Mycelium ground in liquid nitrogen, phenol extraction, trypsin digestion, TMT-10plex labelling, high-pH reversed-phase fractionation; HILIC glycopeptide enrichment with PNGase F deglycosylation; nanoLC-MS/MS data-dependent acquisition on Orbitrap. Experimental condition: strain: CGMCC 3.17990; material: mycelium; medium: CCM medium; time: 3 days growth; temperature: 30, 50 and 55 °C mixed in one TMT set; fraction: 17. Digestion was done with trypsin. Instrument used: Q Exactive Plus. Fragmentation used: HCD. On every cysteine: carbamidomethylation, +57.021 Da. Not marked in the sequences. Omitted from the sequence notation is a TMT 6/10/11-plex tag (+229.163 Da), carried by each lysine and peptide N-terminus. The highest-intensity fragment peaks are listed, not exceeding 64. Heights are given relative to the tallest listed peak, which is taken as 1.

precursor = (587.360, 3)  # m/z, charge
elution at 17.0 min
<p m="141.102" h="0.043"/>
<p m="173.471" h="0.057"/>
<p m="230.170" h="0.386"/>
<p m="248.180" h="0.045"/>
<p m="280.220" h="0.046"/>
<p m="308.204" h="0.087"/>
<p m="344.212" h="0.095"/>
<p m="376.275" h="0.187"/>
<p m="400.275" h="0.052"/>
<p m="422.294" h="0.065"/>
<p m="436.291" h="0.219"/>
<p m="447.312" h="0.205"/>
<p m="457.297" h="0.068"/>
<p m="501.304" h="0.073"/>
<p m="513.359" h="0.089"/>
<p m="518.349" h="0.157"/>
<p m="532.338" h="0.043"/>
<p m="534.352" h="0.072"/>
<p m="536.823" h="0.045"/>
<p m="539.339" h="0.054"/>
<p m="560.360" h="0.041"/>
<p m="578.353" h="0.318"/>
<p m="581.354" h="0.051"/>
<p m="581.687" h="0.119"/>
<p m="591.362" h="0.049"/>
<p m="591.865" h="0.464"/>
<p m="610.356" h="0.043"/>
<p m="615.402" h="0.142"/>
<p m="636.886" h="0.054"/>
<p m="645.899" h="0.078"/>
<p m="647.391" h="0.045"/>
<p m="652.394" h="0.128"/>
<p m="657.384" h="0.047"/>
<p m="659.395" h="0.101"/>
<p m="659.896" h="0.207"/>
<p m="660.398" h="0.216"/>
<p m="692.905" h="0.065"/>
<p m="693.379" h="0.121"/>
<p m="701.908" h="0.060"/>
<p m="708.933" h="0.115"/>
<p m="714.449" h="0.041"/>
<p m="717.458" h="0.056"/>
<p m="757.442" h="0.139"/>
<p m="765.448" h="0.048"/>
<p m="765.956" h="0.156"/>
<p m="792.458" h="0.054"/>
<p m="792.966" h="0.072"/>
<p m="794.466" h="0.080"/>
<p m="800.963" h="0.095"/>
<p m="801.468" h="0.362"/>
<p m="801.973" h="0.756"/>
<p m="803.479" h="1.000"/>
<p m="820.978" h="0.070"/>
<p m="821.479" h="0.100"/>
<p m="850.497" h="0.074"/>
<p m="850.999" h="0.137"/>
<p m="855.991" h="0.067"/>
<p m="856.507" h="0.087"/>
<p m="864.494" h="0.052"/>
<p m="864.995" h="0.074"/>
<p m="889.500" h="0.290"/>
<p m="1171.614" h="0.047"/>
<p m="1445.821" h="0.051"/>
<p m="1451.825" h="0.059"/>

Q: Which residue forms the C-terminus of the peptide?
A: K, lysine.

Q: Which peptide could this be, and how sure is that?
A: {"NLGKPVDMAK": "99%"}

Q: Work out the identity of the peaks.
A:
intact tag: 230.170
b1: 344.212
y1: 376.275
b4^2+: 436.291
y2: 447.312
b2: 457.297
b6^2+: 534.352
y3: 578.353
p-H2O^3+: 581.354
p-NH3^3+: 581.687
b7^2+: 591.865
y8^2+: 652.394
b8^2+: 657.384
b9^2+: 692.905
y4: 693.379
y9^2+: 708.933
y6: 889.500